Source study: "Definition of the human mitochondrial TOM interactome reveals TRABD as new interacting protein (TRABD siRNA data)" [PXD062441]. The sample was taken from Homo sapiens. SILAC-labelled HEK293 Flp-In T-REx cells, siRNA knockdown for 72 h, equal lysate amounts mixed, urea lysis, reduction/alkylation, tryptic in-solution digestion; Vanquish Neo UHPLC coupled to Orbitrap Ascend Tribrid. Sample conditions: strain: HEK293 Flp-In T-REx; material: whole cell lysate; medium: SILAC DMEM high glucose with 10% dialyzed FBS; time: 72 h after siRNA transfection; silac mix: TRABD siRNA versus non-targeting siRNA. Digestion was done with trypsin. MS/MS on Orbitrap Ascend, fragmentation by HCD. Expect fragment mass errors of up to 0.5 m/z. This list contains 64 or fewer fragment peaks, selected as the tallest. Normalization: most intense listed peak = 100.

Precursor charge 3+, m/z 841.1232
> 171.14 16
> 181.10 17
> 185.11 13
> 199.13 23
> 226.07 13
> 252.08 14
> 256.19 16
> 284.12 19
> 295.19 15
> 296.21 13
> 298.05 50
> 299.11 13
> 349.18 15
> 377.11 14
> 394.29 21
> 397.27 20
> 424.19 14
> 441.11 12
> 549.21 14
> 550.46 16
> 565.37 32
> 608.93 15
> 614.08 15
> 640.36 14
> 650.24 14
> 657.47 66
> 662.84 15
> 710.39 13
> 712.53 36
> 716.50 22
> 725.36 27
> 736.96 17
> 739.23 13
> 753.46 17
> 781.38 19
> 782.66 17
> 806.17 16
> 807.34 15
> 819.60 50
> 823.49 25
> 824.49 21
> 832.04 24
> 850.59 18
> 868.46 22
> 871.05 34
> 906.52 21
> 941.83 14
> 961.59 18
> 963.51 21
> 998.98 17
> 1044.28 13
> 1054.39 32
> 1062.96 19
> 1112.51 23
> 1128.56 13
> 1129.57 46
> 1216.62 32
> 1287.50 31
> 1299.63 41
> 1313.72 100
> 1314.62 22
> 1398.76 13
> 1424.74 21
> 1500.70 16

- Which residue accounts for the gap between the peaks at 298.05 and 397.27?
  Difference 99.22, in line with valine (V) (residue mass 99.07).

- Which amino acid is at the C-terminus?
  Lysine, written K.

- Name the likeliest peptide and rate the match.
  TPVVQNAASIVQPSPAHVGQQGLSK[+8.0142]
Confidence: confident

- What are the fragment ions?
  725.36 is y7, 824.49 is y8 +V, 961.59 is y9 +H, 1129.57 is y11 +PA, 565.37 is y11^2, 1216.62 is y12 +S, 608.93 is y12^2, 1313.72 is y13 +P, 657.47 is y13^2, 871.05 is y17^2, 906.52 is y18^2 +A, 998.98 is y20^2 +NA, 1062.96 is y21^2 +Q, 199.13 is b2 +TP, 298.05 is b3 +V, 397.27 is b4 +V, 710.39 is b7 +QNA, 781.38 is b8 +A, 868.46 is b9 +S, 394.29 is y4-H2O, 1424.74 is y14-NH3, 712.53 is y14-H2O^2, 181.10 is b2-H2O, 963.51 is b10-H2O, 171.14 is a2, 753.46 is a8, 1112.51 is y22^2 or y11-NH3, 1314.62 is y13 isotope

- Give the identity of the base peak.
  The m/z 1313.72 peak is y13, meaning the last 13 residues (PSPAHVGQQGLSK), charge 1+.

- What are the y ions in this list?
  y7, y8, y9, y11, y12, y13, y17, y18, y20 and y21.

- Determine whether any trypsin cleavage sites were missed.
  There are none.

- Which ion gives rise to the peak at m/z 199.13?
  m/z 199.13 = b2; the first 2 residues (TP), charge 1+.